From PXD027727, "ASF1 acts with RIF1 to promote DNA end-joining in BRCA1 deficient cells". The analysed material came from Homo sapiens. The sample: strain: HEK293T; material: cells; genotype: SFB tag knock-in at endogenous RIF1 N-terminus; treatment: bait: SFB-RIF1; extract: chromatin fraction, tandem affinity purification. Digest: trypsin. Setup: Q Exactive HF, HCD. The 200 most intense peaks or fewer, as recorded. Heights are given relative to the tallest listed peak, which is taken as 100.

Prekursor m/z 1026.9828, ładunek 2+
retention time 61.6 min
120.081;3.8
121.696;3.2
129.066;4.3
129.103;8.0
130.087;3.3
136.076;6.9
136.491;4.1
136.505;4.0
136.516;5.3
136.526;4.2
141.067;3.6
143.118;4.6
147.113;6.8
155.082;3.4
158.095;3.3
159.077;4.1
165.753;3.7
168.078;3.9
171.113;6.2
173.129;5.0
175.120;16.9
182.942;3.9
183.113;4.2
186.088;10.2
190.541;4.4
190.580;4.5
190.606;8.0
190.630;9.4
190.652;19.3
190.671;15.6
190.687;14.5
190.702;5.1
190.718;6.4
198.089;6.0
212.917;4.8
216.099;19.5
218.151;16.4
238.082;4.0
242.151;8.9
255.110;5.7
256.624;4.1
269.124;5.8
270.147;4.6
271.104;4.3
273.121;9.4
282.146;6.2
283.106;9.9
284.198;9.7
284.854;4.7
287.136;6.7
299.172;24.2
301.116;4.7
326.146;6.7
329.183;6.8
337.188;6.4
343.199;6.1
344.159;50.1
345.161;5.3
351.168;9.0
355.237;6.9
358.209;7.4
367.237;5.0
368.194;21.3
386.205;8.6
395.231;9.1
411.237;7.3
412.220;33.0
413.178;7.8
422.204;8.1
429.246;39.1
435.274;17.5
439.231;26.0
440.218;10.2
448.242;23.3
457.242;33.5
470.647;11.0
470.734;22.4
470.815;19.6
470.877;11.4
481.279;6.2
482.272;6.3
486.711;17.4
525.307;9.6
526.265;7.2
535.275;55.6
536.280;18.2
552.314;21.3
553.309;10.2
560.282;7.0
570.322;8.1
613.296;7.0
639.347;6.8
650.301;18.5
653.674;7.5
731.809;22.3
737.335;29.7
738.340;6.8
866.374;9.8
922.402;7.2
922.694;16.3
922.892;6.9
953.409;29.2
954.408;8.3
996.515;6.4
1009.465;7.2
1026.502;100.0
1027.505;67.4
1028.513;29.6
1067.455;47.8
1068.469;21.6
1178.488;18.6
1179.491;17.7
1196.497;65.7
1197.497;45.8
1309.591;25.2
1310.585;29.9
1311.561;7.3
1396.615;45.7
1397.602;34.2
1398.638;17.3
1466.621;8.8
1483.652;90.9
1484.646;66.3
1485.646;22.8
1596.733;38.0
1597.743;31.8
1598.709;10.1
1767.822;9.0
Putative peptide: ASQGLLSSIENSESDSSE(+14.02)AK
Probability correct: 0.90
Other candidates: n/a
PTMs: methylation on E18
Molecular formula: C82H137N23O38
Bond coverage: 17 of 19
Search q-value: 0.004
Protein: Telomere-associated protein RIF1 (RIF1, Q5UIP0)
Position in protein: 1541-1560
Protein's organism: Homo sapiens
Neutral mass: 2051.951 Da
Assigned peaks: y1 at 147.113, y2 at 218.151, y4 at 448.242, y5 at 535.275, y6 at 650.301, y7 at 737.335, y8 at 866.374, y9 at 953.409, y10 at 1067.455, y11 at 1196.497, y12 at 1309.591, y13 at 1396.615, y14 at 1483.652, y15 at 1596.733, b2 at 159.077, b3 at 287.136, b4 at 344.159, b5 at 457.242, b6 at 570.322, y1-H2O at 129.103, y1-NH3 at 130.087, y3-H2O at 343.199, y11-H2O at 1178.488, y14-NH3 at 1466.621, b2-H2O at 141.067, b3-H2O at 269.124, b4-H2O at 326.146, b5-H2O at 439.231, b5-NH3 at 440.218, b6-H2O at 552.314, b7-H2O at 639.347, a5 at 429.246, internal-GL-CO at 143.118, internal-QG-CO at 158.095, internal-GL at 171.113, internal-QG at 186.088, internal-SQ-H2O at 198.089, internal-SQ at 216.099, internal-SQG-H2O at 255.110, internal-SQG at 273.121, internal-GLL at 284.198, internal-QGL at 299.172, internal-SQGL at 386.205, b4 isotope at 345.161, y5 isotope at 536.280, y7 isotope at 738.340, y9 isotope at 954.408, y11-H2O isotope at 1179.491, y11 isotope at 1197.497, y12 isotope at 1310.585, y14 isotope at 1484.646, y14 2nd isotope at 1485.646, y15 isotope at 1597.743